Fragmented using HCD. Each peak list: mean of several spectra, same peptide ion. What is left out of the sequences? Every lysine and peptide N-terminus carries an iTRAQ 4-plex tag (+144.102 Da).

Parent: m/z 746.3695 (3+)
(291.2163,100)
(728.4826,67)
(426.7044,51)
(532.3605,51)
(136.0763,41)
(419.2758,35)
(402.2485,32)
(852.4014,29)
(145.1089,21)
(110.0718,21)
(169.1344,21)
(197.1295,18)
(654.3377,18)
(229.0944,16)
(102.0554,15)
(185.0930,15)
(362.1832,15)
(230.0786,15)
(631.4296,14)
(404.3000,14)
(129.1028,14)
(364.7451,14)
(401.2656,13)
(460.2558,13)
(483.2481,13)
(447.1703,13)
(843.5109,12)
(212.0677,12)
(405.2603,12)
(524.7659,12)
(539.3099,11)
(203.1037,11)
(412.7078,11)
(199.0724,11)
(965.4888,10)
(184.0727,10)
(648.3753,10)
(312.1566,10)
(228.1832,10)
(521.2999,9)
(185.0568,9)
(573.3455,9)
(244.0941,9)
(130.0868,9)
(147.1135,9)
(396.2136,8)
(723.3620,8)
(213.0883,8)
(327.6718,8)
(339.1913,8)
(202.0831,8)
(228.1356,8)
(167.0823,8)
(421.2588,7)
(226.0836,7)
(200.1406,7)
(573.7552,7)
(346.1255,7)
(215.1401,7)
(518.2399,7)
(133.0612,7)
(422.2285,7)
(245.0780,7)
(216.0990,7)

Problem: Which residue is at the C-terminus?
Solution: Lysine [K].

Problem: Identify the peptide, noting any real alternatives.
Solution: GHTVDS(+79.97)ELTTEDPVIQK
Assignment confidence: 0.99

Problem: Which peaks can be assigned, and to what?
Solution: {"imm. E": 102.0554, "imm. H": 110.0718, "tag ion": 145.1089, "int(PV-28)": 169.1344, "int(DP-28)": 185.0930, "int(PV)": 197.1295, "int(TT)": 203.1037, "int(DP)": 213.0883, "int(LT)": 215.1401, "int(ED)": 245.0780, "y1": 291.2163, "int(DPV)": 312.1566, "b5^2": 327.6718, "b2": 339.1913, "int(TED)": 346.1255, "b6-98^2": 362.1832, "y5^2": 364.7451, "y2-18": 401.2656, "y2-17": 402.2485, "y2": 419.2758, "b3-18": 422.2285, "b7-98^2": 426.7044, "int(TTED)": 447.1703, "b8-98^2": 483.2481, "b4-18": 521.2999, "y3": 532.3605, "b4": 539.3099, "b9-18^2": 573.7552, "y4": 631.4296, "b5": 654.3377, "b6-98": 723.3620, "y5": 728.4826, "y6": 843.5109, "b7-98": 852.4014, "b8-98": 965.4888}